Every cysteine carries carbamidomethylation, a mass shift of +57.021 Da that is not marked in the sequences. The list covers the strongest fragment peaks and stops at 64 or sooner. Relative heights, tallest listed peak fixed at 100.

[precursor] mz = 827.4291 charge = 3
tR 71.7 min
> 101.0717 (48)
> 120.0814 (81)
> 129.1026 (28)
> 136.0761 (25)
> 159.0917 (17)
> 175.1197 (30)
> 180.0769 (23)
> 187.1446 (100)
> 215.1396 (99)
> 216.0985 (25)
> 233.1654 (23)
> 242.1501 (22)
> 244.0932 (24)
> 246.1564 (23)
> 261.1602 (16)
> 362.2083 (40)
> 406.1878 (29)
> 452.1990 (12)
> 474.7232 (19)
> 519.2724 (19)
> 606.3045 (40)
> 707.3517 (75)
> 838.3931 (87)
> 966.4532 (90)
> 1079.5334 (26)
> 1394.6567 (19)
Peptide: TLFLGVTNLQADQIQMTSLCAR
Est. probability: 0.99
Elemental formula: C106H178N30O34S2 | Calculated mass: 2479.2563 Da | Precursor mass error: +3.7 ppm | Cleavages seen: 11 of 21 | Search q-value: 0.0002 | Source protein: Collagen alpha-1(XIV) chain (COL14A1, A0A9L0RD15) | Position in protein: 917-938 | Species: Equus caballus
Assignments: [(101.0717, "Imm-Q"), (120.0814, "Imm-F"), (175.1197, "y1"), (187.1446, "a2"), (215.1396, "b2"), (216.0985, "TN internal"), (233.1654, "LF-CO internal"), (242.1501, "LQ internal"), (244.0932, "DQ internal"), (246.1564, "y2"), (261.1602, "LF internal"), (362.2083, "b3"), (406.1878, "y3"), (474.7232, "y8-H2O++"), (519.2724, "y4"), (606.3045, "y5"), (707.3517, "y6"), (838.3931, "y7"), (966.4532, "y8"), (1079.5334, "y9")]

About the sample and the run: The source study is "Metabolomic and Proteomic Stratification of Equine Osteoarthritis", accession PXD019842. The sample comes from Equus caballus. Experimental condition: material: synovial fluid; extract: ProteoMiner depleted. The digestion used trypsin. MS/MS acquired on Q Exactive.